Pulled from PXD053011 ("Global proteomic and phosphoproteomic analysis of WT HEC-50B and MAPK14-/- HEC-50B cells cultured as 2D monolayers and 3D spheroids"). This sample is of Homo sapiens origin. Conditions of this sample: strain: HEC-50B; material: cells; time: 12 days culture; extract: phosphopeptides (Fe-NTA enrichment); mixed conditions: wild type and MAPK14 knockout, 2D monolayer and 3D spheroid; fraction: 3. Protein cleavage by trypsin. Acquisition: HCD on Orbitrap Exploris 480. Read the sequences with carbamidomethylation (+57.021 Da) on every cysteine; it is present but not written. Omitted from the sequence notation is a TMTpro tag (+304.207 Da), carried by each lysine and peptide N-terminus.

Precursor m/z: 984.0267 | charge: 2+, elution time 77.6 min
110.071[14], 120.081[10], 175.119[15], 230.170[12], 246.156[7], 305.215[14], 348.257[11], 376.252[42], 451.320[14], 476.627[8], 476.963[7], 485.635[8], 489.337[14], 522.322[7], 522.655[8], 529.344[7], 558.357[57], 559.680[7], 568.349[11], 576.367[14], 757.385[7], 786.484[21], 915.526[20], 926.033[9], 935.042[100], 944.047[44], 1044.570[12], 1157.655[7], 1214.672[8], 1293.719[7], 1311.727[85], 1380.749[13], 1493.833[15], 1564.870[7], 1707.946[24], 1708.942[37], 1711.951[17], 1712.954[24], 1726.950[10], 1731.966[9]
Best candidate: ALS[+79.9663]PGLEESGLGLLAR 0.99
Molecular formula: C77[13C]7H145N20[15N]2O29P | Calculated monoisotopic mass: 1966.0461 Da | Error: -3.7 ppm | Explained intensity: 60% | Cleavages seen: 11 of 15 | From protein: Trinucleotide repeat-containing gene 18 protein (TNRC18, O15417) | Location: 1855-1870 | Species: Homo sapiens | Precursor neutral mass: 1966.039 Da | Stretches of unproven order: S9-L11, G12-L14
Fragment matches: 175.119: y1 | 246.156: y2 | 305.215: intact tag | 348.257: a1 | 376.252: b1 | 489.337: b2 | 529.344: y5 | 558.357: b3-H3PO4 | 786.484: y8 | 915.526: y9 | 935.042: p-H3PO4(2+) | 1044.570: y10 | 1157.655: y11 | 1214.672: y12 | 1293.719: y13-H2O | 1311.727: y13 | 1380.749: y14-H3PO4 | 1493.833: y15-H3PO4